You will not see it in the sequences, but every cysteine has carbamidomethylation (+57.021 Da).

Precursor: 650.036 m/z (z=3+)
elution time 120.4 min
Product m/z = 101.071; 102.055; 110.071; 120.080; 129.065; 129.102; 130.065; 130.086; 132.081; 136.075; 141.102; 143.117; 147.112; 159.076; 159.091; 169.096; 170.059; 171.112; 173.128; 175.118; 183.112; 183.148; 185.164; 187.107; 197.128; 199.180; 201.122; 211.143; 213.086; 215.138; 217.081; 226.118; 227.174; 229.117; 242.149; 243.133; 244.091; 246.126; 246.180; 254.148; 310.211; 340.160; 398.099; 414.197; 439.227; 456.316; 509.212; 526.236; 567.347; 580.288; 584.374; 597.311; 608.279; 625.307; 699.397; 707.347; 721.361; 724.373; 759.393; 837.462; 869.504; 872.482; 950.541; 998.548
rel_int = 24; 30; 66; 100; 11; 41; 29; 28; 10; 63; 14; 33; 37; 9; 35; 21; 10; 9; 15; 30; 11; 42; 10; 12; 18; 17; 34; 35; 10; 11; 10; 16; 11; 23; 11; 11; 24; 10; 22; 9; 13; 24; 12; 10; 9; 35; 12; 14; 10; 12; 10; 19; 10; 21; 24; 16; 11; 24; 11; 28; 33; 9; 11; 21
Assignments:
m/z 147.112: y1 +K
m/z 246.180: y2 +V
m/z 456.316: y4 +PI
m/z 584.374: y5 +Q
m/z 699.397: y6 +D
m/z 869.504: y8 +GI
m/z 998.548: y9 +E
m/z 197.128: b2 +VP
m/z 439.227: b5 +AGN
m/z 625.307: b6 +W
m/z 724.373: b7 +V
m/z 837.462: b8 +L
m/z 950.541: b9 +I
m/z 129.102: y1-H2O
m/z 130.086: y1-NH3
m/z 567.347: y5-NH3
m/z 608.279: b6-NH3
m/z 707.347: b7-NH3
m/z 597.311: a6
m/z 226.118: int PAG
m/z 310.211: int PIV
m/z 340.160: int PAGN
m/z 414.197: int GIDQ
m/z 526.236: int PAGNW
m/z 101.071: imm Q
m/z 102.055: imm E
m/z 159.091: imm W
Top hit: VPAGNWVLIEGIDQPIVK
How sure: almost certain
Theoretical neutral mass: 1947.0829 Da
Explained intensity: 43%
Bonds covered: 12 of 17
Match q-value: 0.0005
From protein: BMA-EFTU-2 (bma-eftu-2, A0A1U7F448)
Location: 549-566
Species: Brugia malayi
Observed mass: 1947.086 Da
Stretches of unproven order: V1-P2, A3-N5, G11-I12, P15-I16

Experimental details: organism=Brugia malayi. Conditions of this sample: material: microfilariae; time: microfilariae; treatment: PNGase F deglycosylation in 18O water; extract: total tryptic peptides (no enrichment). Protease for the digest: trypsin. Run on Q Exactive, fragmented with HCD.